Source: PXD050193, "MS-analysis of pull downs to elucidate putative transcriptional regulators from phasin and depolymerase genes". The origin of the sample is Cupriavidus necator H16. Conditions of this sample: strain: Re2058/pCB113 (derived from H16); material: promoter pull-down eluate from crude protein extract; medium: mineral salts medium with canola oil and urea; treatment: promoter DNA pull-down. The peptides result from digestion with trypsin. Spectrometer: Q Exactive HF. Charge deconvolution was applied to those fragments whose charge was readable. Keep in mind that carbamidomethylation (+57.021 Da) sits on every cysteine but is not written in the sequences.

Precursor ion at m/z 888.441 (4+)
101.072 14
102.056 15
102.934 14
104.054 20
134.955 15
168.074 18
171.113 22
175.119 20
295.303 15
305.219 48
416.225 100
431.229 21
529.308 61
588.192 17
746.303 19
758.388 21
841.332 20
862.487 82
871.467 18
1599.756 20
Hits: {"AVM[+15.9949]LAANAIMAGDAEIVVAGGQENM[+15.9949]SAAPHVLPGSR": "45%", "AVM[+15.9949]LAANAIM[+15.9949]AGDAEIVVAGGQENMSAAPHVLPGSR": "15%", "none of these": "40%"}
Positional isomers that this scan does not fully resolve.
Fragment matches for the leading candidate: 101.072 [imm. Q], 102.056 [imm. E], 104.054 [imm. M], 171.113 [b2], 175.119 [y1], 416.225 [y4], 431.229 [b4], 529.308 [y5], 758.388 [b8], 862.487 [y8], 871.467 [b9]